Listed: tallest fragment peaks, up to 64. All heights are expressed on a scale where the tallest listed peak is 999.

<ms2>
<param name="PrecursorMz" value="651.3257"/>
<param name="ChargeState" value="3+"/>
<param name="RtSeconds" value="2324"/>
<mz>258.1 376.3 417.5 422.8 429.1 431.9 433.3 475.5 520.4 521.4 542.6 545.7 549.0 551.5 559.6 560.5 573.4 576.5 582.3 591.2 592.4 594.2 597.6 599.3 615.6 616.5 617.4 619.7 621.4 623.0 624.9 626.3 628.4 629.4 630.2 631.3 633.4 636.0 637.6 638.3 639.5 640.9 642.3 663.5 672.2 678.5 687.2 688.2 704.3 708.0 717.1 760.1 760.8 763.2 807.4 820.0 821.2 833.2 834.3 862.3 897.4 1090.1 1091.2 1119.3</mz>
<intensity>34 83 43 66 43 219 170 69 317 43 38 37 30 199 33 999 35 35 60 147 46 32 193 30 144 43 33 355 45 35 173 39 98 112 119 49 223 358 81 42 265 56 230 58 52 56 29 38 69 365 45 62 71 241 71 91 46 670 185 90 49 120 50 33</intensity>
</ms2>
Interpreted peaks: 560.5 y9^2; 833.2 b5; 708.0 b11-H2O^2; 520.4 y3; 431.9 y7^2; 551.5 y9-H2O^2; 834.3 b5 iso1; 624.9 y10^2; 433.3 y2; 591.2 y4 or b3; 615.6 y10-H2O^2; 862.3 y7; 376.3 y1; 637.6 b9^2; 704.3 b4; 678.5 y5; 521.4 y3 iso1; 545.7 b7^2; 594.2 b8^2
Ranked matches:
#1 (tmt)-SC(cam)NLEPC(cam)PSSASGK(tmt) (high)
Modifications: a TMT 6/10/11-plex tag on the N-terminus, carbamidomethylation on C2, carbamidomethylation on C7 and a TMT 6/10/11-plex tag on K14
Calculated mass: 1950.9545 Da
Precursor error: +0.4 ppm
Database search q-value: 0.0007
Protein: A disintegrin and metalloproteinase with thrombospondin motifs 15 (ADAMTS15, Q8TE58)
Organism: Homo sapiens
Order not fixed by the main ion series: S1-L4, P6-C7, S10-A11

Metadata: Derived from Homo sapiens. Experimental condition: run type: fraction series; material: hiPSC-derived pancreatic endocrine cells and adult pancreatic islets (mixed in TMT pool); extract: basic pH reversed-phase peptide fraction. Peptides were generated by digestion with trypsin. Fragmentation was carried out by CID, with Orbitrap Fusion as the instrument. Fragment masses are of low resolution, good to about 0.5 m/z.